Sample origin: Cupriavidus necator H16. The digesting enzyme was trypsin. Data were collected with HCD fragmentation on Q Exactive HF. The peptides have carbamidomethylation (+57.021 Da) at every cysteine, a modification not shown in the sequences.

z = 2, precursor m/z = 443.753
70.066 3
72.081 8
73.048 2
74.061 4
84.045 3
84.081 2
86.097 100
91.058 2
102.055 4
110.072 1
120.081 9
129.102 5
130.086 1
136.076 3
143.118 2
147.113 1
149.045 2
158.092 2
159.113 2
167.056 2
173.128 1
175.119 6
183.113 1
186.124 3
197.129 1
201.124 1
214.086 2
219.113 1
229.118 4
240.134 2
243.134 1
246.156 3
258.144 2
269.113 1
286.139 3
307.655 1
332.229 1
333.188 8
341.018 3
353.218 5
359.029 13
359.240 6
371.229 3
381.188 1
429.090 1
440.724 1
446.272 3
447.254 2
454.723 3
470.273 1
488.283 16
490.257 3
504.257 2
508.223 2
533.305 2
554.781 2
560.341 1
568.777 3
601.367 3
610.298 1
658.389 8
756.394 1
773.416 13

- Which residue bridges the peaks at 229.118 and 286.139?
  With a residue mass of 57.021, glycine (G) matches the gap of 57.021.

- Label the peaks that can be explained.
  84.045 [imm. E-H2O] | 86.097 [imm. L/I] | 102.055 [imm. E] | 158.092 [y1-NH3] | 175.119 [y1] | 201.124 [a2] | 229.118 [b2] | 243.134 [internal IE] | 246.156 [y2] | 258.144 [a3] | 269.113 [b3-NH3] | 286.139 [b3] | 359.240 [y3] | 470.273 [y4-H2O] | 488.283 [y4] | 601.367 [y5] | 658.389 [y6] | 756.394 [y7-NH3] | 773.416 [y7]

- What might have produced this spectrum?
  LN(deam)GIEIAR
Probability correct: 0.99

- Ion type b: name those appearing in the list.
  b2 and b3.